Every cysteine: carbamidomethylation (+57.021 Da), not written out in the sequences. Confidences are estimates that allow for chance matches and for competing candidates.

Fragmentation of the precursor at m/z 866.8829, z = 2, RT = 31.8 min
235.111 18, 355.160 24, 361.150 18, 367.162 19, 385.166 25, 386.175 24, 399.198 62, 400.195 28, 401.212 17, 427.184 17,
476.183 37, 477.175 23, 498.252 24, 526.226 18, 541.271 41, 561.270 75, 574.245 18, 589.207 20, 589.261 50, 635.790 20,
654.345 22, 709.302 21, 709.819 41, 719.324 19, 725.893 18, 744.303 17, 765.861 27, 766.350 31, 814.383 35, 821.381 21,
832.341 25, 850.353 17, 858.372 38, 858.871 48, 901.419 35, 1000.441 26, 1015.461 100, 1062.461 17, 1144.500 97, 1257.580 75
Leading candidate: N[Deamidated]SLCIENSCIAAHDK
ID confidence: 0.95
Modifications: deamidation on N1
Molecular formula: C69H113N21O27S2
Share of listed intensity explained: 62%
Backbone bonds with an ion: 10 of 14
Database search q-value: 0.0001
From protein: Transforming growth factor-beta-induced protein ig-h3 (TGFBI, Q15582)
Precursor neutral mass: 1731.751 Da
Ions assigned: 361.15 = internal-SLC | 399.20 = y3 | 476.18 = b4 | 541.27 = y5 | 561.27 = a5 | 589.26 = b5 | 654.35 = y6 | 709.30 = y12++ | 765.86 = y13++ | 814.38 = y7 | 832.34 = b7 | 858.37 = p-NH3++ | 858.87 = p-NH3++ iso1 | 901.42 = y8 | 1015.46 = y9 | 1144.50 = y10 | 1257.58 = y11

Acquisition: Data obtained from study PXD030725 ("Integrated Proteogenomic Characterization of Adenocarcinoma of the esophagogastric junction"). The sample comes from Homo sapiens. Recorded for this sample: material: esophagogastric junction tissue. Proteins were subjected to digestion with trypsin. The instrument was autoflex.